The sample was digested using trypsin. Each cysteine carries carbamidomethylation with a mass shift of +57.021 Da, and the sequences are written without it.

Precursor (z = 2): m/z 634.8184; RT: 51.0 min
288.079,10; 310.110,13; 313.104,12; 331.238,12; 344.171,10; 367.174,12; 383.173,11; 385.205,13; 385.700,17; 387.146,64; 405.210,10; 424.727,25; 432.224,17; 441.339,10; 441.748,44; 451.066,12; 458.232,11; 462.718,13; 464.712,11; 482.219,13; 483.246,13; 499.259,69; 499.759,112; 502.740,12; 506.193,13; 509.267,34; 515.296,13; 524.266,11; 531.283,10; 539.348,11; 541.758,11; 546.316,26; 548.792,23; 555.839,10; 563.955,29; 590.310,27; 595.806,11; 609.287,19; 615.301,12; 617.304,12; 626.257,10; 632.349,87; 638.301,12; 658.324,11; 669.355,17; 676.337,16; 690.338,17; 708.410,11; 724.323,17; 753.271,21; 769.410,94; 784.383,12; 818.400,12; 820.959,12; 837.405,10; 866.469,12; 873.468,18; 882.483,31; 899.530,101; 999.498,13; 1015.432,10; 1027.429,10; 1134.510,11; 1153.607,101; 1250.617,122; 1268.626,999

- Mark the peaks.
  y5	632.35
y6	769.41
y6++	385.21
y7	882.48
y7++	441.75
y8++	499.26
y9++	548.79
y10	1153.61
b4	387.15
b7	724.32
b8	837.41
b5-H2O	482.22
parent	1268.63

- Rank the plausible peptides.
  DGVDLHSLWAR
Match confidence: very strong